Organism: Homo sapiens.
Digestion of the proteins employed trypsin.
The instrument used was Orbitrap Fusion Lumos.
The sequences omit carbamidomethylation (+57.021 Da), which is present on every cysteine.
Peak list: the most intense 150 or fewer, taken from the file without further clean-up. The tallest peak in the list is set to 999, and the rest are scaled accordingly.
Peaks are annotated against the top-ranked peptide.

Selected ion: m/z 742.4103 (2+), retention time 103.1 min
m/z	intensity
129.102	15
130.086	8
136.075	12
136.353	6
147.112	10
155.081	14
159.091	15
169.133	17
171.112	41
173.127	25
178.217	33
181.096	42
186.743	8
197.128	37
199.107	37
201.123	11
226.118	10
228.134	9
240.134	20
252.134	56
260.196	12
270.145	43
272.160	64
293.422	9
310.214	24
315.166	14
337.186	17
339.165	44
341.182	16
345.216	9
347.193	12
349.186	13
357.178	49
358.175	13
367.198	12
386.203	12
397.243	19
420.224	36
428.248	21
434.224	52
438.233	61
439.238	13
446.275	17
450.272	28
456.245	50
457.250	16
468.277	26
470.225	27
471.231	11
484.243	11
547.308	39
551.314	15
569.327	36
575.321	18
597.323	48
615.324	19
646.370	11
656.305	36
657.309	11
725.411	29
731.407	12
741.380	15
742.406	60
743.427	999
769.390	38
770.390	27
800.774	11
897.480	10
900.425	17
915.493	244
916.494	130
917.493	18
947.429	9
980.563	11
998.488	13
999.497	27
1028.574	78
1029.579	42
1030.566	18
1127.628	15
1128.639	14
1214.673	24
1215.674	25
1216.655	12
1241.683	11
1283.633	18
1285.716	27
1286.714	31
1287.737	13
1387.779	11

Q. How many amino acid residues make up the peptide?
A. It contains 14 residues.

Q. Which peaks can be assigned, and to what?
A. 147.112 y1 | 260.196 y2 | 446.275 y3 | 575.321 y4 | 731.407 y6 | 915.493 y8 | 1028.574 y9 | 1214.673 y11 | 1285.716 y12 | 199.107 b2 | 270.145 b3 | 357.178 b4 | 456.245 b5 | 569.327 b6 | 129.102 y1-18 | 130.086 y1-17 | 897.480 y8-18 | 181.096 b2-18 | 252.134 b3-18 | 339.165 b4-18 | 438.233 b5-18 | 551.314 b6-18 | 171.112 a2 | 428.248 a5 | 742.406 precursor^2+ | 310.214 internal-VIP | 341.182 internal-PSGV | 397.243 internal-SVIP | 470.225 internal-PSGVE | 656.305 internal-PSGVEW | 159.091 immonium W | 439.238 b5-18 isotope | 457.250 b5 isotope | 471.231 internal-PSGVE isotope | 657.309 internal-PSGVEW isotope | 916.494 y8 isotope | 917.493 y8 2nd isotope | 1029.579 y9 isotope | 1215.674 y11 isotope | 1286.714 y12 isotope

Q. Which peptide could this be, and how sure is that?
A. PTASVIPSGVEWIK (prob. 99%)

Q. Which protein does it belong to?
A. Sulfide:quinone oxidoreductase, mitochondrial (SQOR, Q9Y6N5), residues 102 to 115.

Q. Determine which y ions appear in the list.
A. y1, y2, y3, y4, y6, y8, y9, y11 and y12.

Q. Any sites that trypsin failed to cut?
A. No site was missed.

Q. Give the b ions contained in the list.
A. b2, b3, b4, b5 and b6.